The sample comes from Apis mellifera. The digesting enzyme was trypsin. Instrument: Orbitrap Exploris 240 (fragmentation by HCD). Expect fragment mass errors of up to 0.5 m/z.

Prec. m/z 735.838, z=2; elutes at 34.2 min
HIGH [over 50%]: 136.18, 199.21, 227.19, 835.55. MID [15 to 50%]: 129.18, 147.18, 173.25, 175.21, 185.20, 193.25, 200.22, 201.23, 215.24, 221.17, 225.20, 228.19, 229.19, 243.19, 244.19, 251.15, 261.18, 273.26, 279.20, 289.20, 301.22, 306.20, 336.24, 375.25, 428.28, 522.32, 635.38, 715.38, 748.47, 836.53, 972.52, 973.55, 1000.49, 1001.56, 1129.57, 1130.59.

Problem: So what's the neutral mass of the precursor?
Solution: 1469.661 Da, which is the difference m/z − 1.00728 multiplied by 2.

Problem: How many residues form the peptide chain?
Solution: 12 residues long.

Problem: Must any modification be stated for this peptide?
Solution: No, none to report.

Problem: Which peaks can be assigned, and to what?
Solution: [(175.21, "y1"), (306.20, "y2"), (522.32, "y4"), (635.38, "y5"), (748.47, "y6"), (835.55, "y7"), (972.52, "y8"), (221.17, "b2"), (336.24, "b3"), (289.20, "y2-NH3"), (193.25, "a2"), (136.18, "immonium Y"), (836.53, "y7 13C"), (973.55, "y8 13C")]

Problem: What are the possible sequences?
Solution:
* GYDYHSLISEMR, probability 99%